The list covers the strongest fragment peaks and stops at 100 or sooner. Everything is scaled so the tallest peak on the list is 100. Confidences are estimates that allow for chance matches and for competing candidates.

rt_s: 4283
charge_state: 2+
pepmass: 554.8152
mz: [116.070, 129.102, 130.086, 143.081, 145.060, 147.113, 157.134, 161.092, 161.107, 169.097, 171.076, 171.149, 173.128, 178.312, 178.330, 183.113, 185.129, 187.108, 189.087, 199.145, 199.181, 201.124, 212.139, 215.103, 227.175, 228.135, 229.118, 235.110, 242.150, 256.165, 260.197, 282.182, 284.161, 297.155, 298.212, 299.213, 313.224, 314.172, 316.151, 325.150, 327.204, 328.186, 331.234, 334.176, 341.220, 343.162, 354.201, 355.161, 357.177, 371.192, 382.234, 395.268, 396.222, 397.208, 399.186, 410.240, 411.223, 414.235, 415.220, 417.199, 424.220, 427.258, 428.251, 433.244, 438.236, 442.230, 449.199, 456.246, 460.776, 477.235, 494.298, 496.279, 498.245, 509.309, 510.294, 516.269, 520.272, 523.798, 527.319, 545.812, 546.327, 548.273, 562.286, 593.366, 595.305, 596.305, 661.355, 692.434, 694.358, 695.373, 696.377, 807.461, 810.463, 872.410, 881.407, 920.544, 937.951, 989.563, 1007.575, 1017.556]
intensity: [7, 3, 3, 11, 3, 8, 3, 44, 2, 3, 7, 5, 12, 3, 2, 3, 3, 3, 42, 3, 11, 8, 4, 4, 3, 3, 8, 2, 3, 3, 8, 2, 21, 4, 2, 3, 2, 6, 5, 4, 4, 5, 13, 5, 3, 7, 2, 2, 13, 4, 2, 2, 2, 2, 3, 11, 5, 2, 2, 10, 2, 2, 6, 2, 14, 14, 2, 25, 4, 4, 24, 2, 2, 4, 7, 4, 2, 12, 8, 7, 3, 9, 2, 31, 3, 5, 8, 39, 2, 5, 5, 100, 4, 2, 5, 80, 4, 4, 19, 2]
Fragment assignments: [(129.10, "y(1)-H2O"), (130.09, "y(1)-NH3"), (147.11, "y(1)"), (157.13, "int AL-CO"), (161.09, "a(2)"), (171.08, "b(2)-H2O"), (171.15, "int VV-CO"), (173.13, "int SL-CO"), (183.11, "int SL-H2O"), (185.13, "int AL"), (187.11, "int DV-CO"), (189.09, "b(2)"), (199.15, "int VV"), (201.12, "int SL"), (215.10, "int DV"), (229.12, "int LD"), (235.11, "int YA"), (260.20, "y(2)"), (284.16, "b(3)-H2O"), (313.22, "y(3)-H2O"), (314.17, "int DVV"), (316.15, "int SLD"), (328.19, "int LDV"), (331.23, "y(3)"), (334.18, "int VYA"), (399.19, "b(4)-H2O"), (415.22, "int SLDV"), (417.20, "b(4)"), (427.26, "int LDVV"), (433.24, "int VVYA"), (460.78, "y(8)^2+"), (477.24, "int DVVY"), (494.30, "y(4)"), (516.27, "b(5)"), (545.81, "prec-H2O^2+"), (593.37, "y(5)"), (692.43, "y(6)"), (807.46, "y(7)"), (920.54, "y(8)"), (989.56, "y(9)-H2O"), (1007.58, "y(9)")]
Suggested sequence: TSLDVVYALK - 0.99
Chemical formula: C51H85N11O16
Calculated mass: 1107.6176 Da
Precursor mass error: -1.6 ppm
Intensity explained: 66%
Backbone bonds with an ion: 9 of 9
Neutral mass: 1107.616 Da
Order not fixed by the main ion series: none

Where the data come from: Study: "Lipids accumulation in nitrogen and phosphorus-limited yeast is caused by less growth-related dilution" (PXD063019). Organisms in this study: Yarrowia lipolytica and Rhodotorula toruloides. Sample details: strain: IFO0880; material: cells; method: label-free data-dependent acquisition, Orbitrap Fusion Lumos. Proteolytic enzyme: trypsin. MS2 fragmentation method: HCD.